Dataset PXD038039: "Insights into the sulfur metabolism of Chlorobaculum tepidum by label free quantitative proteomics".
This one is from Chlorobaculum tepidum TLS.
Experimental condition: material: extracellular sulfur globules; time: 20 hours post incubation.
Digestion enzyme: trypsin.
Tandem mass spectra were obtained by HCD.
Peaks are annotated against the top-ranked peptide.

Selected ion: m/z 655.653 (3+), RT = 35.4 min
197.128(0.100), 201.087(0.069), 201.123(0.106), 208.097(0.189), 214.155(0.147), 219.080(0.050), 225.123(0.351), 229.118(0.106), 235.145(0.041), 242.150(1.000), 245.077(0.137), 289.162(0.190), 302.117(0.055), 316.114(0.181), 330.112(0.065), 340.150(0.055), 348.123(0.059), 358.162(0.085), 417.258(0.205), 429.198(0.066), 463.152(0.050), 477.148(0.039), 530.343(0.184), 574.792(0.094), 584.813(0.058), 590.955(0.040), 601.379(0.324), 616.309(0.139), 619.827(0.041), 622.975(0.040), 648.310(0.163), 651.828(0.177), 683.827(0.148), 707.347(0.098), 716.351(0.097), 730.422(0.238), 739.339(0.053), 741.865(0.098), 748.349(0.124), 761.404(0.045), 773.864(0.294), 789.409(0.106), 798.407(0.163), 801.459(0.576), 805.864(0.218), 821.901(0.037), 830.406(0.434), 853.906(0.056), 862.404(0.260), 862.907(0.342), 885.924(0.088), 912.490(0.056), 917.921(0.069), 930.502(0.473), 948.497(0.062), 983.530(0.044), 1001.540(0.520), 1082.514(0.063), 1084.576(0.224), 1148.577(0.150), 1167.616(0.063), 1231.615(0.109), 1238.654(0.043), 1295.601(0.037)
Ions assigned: internal-EA at 201.087, internal-ID-CO at 201.123, a2 at 214.155, internal-AM[Oxidation] at 219.080, b2-NH3 at 225.123, internal-ID at 229.118, b2 at 242.150, internal-DE at 245.077, y2 at 289.162, internal-DEA at 316.114, internal-EAM[Oxidation]-H2O at 330.112, internal-IDE-H2O at 340.150, internal-EAM[Oxidation] at 348.123, internal-IDE at 358.162, y3 at 417.258, internal-IDEA at 429.198, internal-DEAM[Oxidation] at 463.152, y4 at 530.343, y10^2 at 574.792, y5 at 601.379, y11-CH4SO^2 at 616.309, y11^2 at 648.310, y12-CH4SO^2 at 651.828, y12^2 at 683.827, y13-CH4SO^2 at 716.351, y6 at 730.422, y13-H2O^2 at 739.339, y13^2 at 748.349, y14-CH4SO^2 at 773.864, y7 at 801.459, y14^2 at 805.864, y15-CH4SO^2 at 830.406, y15^2 at 862.404, y15^2 M+1 at 862.907, y8-H2O at 912.490, y16-NH3^2 at 917.921, y8 at 930.502, y9-H2O at 983.530, y9 at 1001.540, y10-CH4SO at 1084.576, y10 at 1148.577, y11-CH4SO at 1231.615, y11 at 1295.601
Possible peptides:
1. LQIDEAM[Oxidation]M[Oxidation]AEAEALKNR (99%)
Elemental formula: C80H137N23O30S2
Calculated monoisotopic mass: 1963.9343 Da
Explained intensity: 85%
Bonds covered: 14 of 16
Protein's organism: Chlorobaculum tepidum
Measured neutral mass: 1963.937 Da